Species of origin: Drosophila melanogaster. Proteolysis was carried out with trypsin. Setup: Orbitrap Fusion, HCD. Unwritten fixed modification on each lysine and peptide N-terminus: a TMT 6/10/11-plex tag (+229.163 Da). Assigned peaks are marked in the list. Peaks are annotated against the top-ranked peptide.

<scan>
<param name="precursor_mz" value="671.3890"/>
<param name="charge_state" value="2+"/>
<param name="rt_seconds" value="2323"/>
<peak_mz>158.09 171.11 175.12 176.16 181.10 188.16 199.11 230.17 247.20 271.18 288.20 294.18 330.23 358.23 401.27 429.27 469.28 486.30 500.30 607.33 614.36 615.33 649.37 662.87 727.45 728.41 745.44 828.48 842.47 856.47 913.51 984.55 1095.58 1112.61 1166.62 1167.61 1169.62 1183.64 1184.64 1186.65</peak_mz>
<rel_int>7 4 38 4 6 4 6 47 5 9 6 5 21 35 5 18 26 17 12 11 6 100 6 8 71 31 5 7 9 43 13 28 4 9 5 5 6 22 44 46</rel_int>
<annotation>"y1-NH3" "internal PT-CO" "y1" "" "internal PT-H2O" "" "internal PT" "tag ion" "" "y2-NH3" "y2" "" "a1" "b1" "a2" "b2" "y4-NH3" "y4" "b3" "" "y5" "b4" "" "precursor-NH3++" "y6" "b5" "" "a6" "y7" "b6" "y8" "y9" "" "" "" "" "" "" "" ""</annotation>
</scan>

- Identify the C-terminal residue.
  That is arginine (R).

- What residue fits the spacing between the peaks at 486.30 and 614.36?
  Difference 128.06, in line with glutamine (Q) (residue mass 128.06).

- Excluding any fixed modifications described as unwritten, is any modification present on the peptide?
  None to report.

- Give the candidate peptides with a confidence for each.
  1) QAADIQPTLR (prob. 0.99)

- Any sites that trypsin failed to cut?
  No missed cleavages.